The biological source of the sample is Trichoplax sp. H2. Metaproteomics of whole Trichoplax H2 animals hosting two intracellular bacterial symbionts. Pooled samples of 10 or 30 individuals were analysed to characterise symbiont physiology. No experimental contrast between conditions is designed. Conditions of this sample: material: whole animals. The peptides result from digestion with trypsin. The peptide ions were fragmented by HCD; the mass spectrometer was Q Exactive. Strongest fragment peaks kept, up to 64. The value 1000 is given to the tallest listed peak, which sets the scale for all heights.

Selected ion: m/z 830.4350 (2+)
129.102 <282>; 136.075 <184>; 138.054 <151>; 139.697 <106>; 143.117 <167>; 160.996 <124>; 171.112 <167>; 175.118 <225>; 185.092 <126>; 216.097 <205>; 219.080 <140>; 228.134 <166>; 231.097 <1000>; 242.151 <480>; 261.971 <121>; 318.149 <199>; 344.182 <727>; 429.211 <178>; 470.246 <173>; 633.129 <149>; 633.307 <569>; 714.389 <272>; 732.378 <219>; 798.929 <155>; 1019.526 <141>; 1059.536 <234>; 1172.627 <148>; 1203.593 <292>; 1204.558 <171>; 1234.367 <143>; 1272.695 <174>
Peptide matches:
  AVAM[+15.9949]VLNNVVYGTHR (99%)
Modifications: oxidation on M4
Chemical formula: C72H118N22O21S
Calculated monoisotopic mass: 1658.8563 Da
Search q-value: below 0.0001
From protein: Metallo-beta-lactamase domain-containing protein (TRIADDRAFT_37642, B3RTI2)
Observed mass: 1658.855 Da
Residues whose order the peaks leave open: A1-V2, M4-V5, N7-V9, G12-H14
Peak assignments: y1+ 175.118 | y4+ 470.246 | y5+ 633.307 | y6+ 732.378 | y9+ 1059.536 | y10+ 1172.627 | b2+ 171.112 | b3+ 242.151 | a2+ 143.117 | int(VAM[+15.9949]) 318.149 | imm. Y 136.075